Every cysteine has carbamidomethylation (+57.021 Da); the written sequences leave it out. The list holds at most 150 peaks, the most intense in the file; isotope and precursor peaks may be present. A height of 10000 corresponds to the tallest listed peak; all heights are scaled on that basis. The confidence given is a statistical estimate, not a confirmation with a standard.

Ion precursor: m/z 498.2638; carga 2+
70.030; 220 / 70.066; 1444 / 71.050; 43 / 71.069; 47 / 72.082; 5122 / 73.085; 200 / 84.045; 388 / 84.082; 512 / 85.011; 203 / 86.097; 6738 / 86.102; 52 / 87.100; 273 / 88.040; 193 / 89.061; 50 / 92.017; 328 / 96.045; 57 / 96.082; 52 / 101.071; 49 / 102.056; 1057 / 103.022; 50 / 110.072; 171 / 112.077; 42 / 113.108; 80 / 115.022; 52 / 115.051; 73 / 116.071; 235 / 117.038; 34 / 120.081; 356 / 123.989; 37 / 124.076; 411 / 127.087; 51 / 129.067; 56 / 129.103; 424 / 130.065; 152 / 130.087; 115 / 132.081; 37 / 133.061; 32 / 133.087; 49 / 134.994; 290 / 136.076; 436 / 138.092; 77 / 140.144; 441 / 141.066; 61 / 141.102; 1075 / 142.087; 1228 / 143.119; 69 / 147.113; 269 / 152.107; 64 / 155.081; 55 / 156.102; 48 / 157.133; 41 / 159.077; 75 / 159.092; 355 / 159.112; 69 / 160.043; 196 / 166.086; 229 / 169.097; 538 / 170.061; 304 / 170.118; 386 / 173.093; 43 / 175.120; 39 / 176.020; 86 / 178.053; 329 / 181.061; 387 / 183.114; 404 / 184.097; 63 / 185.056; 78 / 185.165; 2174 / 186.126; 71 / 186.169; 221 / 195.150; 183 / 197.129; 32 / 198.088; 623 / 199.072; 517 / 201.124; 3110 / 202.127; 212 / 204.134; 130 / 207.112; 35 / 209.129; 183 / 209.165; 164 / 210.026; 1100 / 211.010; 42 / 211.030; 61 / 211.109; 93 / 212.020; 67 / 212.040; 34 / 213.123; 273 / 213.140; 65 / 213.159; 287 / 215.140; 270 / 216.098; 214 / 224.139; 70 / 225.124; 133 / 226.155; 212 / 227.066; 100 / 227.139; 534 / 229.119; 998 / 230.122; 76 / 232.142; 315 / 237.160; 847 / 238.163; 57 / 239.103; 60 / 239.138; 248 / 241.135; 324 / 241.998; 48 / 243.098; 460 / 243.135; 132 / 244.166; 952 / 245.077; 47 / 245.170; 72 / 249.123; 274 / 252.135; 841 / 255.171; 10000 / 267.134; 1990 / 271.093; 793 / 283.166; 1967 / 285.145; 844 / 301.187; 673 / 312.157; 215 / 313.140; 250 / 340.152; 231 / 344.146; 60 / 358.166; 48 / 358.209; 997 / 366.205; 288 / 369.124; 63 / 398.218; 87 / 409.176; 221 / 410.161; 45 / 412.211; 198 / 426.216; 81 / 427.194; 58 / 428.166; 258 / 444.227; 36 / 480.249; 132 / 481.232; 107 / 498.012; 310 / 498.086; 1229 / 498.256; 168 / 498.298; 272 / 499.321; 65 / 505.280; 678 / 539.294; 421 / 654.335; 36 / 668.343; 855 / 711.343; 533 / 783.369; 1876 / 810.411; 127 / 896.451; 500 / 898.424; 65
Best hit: VLDYFGGPK
Est. probability: 99%
Precursor error: +0.7 ppm; Bond coverage: 8 of 8; Organism: Homo sapiens; Measured neutral mass: 994.513 Da; Peptide ends: one end was not made by the enzyme; Order taken from the database: none
What each peak is: 86.097 = immonium L/I | 72.082 = immonium V | 185.165 = a(2) | 783.369 = y(7) | 70.066 = immonium P | 358.209 = y(4) | 244.166 = y(2) | 668.343 = y(6) | 505.280 = y(5) | 301.187 = y(3) | 227.139 = y(2)-NH3 | 84.082 = immonium K-NH3 | 896.451 = y(8) | 136.076 = immonium Y | 129.103 = y(1)-H2O | 120.081 = immonium F | 213.159 = b(2) | 87.100 = immonium L/I iso1 | 147.113 = y(1) | 186.169 = a(2) iso1 | 226.155 = y(2)-H2O | 73.085 = immonium V iso1 | 88.040 = immonium D | 195.150 = b(2)-H2O | 130.087 = y(1)-NH3 | 245.170 = y(2) iso1 | 71.069 = immonium P iso1

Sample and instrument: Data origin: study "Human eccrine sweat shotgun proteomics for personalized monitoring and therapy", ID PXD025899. Source organism: Homo sapiens. Sample conditions: material: eccrine sweat; clinical group: healthy. Proteins were proteolysed with trypsin. Instrument: Q Exactive Plus. The peak lists were processed by MaxQuant, which moves fragments of known charge to their 1+ m/z.